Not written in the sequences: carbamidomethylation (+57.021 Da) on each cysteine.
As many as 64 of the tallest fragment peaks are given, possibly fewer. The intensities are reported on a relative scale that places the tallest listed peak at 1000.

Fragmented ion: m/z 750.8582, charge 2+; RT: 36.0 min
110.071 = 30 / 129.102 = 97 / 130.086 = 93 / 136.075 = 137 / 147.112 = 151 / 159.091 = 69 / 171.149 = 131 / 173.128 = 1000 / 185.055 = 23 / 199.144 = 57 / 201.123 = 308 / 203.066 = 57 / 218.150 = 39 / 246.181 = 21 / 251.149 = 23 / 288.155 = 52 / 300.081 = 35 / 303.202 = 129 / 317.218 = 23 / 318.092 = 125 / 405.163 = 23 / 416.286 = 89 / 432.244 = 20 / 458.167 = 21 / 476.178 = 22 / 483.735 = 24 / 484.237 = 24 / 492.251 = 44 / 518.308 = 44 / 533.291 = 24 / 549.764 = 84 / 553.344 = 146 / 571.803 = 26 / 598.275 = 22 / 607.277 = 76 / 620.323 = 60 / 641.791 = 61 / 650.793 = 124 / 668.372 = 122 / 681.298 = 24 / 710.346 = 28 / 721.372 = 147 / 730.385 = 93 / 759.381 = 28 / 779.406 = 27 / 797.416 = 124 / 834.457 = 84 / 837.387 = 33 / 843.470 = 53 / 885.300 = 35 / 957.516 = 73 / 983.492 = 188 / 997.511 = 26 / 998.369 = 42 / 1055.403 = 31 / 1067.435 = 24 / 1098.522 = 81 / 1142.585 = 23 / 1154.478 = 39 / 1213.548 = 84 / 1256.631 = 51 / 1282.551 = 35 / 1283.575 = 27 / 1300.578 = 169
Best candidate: SLSN[Deamidated]DWEDHLGVK [0.90]
Chemical formula: C65H97N17O24; Error: +8.4 ppm; Matched intensity: 71%; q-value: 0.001; Stretches of unproven order: S1-L2
Identified fragments:
110.071 = 30 = imm H / 129.102 = 97 = y1-H2O / 130.086 = 93 = y1-NH3 / 136.075 = 137 = unknown / 147.112 = 151 = y1 / 159.091 = 69 = imm W / 171.149 = 131 = unknown / 173.128 = 1000 = a2 / 185.055 = 23 = int(SN[Deamidated]-H2O) / 199.144 = 57 = unknown / 201.123 = 308 = b2 / 203.066 = 57 = int(SN[Deamidated]) / 218.150 = 39 = unknown / 246.181 = 21 = y2 / 251.149 = 23 = int(HL) / 288.155 = 52 = b3 / 300.081 = 35 = int(SN[Deamidated]D-H2O) / 303.202 = 129 = y3 / 317.218 = 23 = unknown / 318.092 = 125 = int(SN[Deamidated]D) / 405.163 = 23 = unknown / 416.286 = 89 = y4 / 432.244 = 20 = unknown / 458.167 = 21 = unknown / 476.178 = 22 = unknown / 483.735 = 24 = y8-NH3++ / 484.237 = 24 = y8-NH3++ 13C / 492.251 = 44 = y8++ / 518.308 = 44 = unknown / 533.291 = 24 = unknown / 549.764 = 84 = y9++ / 553.344 = 146 = y5 / 571.803 = 26 = unknown / 598.275 = 22 = y10-H2O++ / 607.277 = 76 = y10++ / 620.323 = 60 = unknown / 641.791 = 61 = y11-H2O++ / 650.793 = 124 = y11++ / 668.372 = 122 = y6 / 681.298 = 24 = unknown / 710.346 = 28 = unknown / 721.372 = 147 = unknown / 730.385 = 93 = unknown / 759.381 = 28 = unknown / 779.406 = 27 = y7-H2O / 797.416 = 124 = y7 / 834.457 = 84 = unknown / 837.387 = 33 = unknown / 843.470 = 53 = unknown / 885.300 = 35 = unknown / 957.516 = 73 = unknown / 983.492 = 188 = y8 / 997.511 = 26 = unknown / 998.369 = 42 = unknown / 1055.403 = 31 = unknown / 1067.435 = 24 = unknown / 1098.522 = 81 = y9 / 1142.585 = 23 = unknown / 1154.478 = 39 = unknown / 1213.548 = 84 = y10 / 1256.631 = 51 = unknown / 1282.551 = 35 = unknown / 1283.575 = 27 = unknown / 1300.578 = 169 = y11

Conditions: Proteins were cut into peptides with trypsin. These are HCD spectra acquired on Q Exactive.